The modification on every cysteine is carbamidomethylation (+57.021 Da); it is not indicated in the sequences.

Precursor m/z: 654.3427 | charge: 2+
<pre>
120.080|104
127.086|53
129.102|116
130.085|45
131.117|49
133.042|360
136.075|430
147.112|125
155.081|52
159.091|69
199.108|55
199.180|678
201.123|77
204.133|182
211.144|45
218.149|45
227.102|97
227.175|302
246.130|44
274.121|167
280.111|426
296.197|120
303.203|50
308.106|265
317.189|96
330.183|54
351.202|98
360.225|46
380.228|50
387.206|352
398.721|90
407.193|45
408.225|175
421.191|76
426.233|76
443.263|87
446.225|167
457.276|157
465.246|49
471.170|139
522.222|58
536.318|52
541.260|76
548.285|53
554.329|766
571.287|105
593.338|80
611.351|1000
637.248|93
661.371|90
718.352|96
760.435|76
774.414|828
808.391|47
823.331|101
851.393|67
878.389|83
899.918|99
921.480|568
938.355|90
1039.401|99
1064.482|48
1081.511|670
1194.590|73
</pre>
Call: ILCFYGPPGVGK
Match confidence: high
Elemental formula: C62H94N14O15S | Calculated monoisotopic mass: 1306.6744 Da | Precursor error: -2.7 ppm | Share of listed intensity explained: 76% | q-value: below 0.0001 | Protein's organism: Homo sapiens | Measured neutral mass: 1306.671 Da
Fragment matches: 120.08 (immonium F), 127.09 (int. GP-28), 129.10 (y1-18), 130.09 (y1-17), 133.04 (immonium C(cam)), 136.08 (immonium Y), 147.11 (y1), 155.08 (int. GP), 199.18 (a2), 204.13 (y2), 227.18 (b2), 274.12 (int. LC), 280.11 (int. CF-28), 303.20 (y3), 308.11 (int. CF), 351.20 (int. PPGV), 360.23 (y4), 387.21 (b3), 408.23 (int. PPGVG), 421.19 (int. LCF), 457.28 (y5), 471.17 (int. CFY), 541.26 (y10(2+)), 554.33 (y6), 611.35 (y7), 774.41 (y8), 921.48 (y9), 1064.48 (y10-17), 1081.51 (y10), 1194.59 (y11)

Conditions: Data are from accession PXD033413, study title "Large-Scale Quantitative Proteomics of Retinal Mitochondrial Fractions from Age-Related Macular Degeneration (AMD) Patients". Derived from Homo sapiens. Sample details: material: retinal pigment epithelium, organelle-enriched fraction; clinical group: no AMD (Minnesota Grading System stage 1). The proteins were cleaved with trypsin. The mass spectrometer was Orbitrap Fusion Lumos.